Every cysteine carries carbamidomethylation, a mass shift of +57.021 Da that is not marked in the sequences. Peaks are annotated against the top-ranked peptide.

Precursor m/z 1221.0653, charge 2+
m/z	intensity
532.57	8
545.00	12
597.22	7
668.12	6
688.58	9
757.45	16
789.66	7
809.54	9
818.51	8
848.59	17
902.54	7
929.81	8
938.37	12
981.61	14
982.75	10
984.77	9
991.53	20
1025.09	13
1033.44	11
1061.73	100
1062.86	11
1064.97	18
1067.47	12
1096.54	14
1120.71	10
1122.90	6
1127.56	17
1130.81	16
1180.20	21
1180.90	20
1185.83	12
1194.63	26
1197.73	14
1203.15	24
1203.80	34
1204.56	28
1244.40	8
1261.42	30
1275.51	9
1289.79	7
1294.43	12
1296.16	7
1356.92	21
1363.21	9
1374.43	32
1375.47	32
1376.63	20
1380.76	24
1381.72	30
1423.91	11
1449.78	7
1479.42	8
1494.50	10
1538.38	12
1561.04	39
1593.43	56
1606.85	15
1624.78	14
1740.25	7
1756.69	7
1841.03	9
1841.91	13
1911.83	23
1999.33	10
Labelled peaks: 668.12: b7-NH3+, 848.59: b8+, 1033.44: a10+, 1061.73: b10+, 1062.86: b10+ 13C, 1067.47: y9+, 1180.20: y10+, 1244.40: b12-NH3+, 1261.42: b12+, 1275.51: y11-H2O+, 1374.43: b13+, 1375.47: b13+ 13C, 1479.42: y13+, 1593.43: y14+, 1606.85: b15-H2O+, 1624.78: b15+, 1756.69: y15+, 1841.03: b17+, 1841.91: b17+ 13C, 1911.83: b18+
Assignment: STGKPTLYNVSLIM(diox)SDTASTCY, probable
Molecular formula: C103H165N25O39S2
Monoisotopic mass: 2440.1138 Da
Error: +0.9 ppm
Share of listed intensity explained: 41%
Cleavages seen: 9 of 21
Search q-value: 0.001
Neutral mass: 2440.116 Da

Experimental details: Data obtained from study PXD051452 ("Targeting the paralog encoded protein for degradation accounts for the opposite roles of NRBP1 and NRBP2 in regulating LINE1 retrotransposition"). Organism of origin: Homo sapiens. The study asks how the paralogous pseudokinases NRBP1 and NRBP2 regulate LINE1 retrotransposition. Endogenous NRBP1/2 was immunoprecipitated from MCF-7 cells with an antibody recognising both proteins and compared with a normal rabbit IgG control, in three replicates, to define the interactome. CHAPS lysis, anti-NRBP1/2 or IgG immunoprecipitation on Protein G Dynabeads, 4–12% Bis-Tris gel, in-gel trypsin digestion; nanoLC C18 on LTQ Orbitrap XL (TOP5) or Orbitrap Elite (TOP25), data-dependent acquisition. The sample: strain: MCF-7; material: cells; extract: immunoprecipitate, in-gel trypsin digest. Cleavage enzyme: trypsin. Fragments were measured at unit resolution, so match them within 0.5 m/z.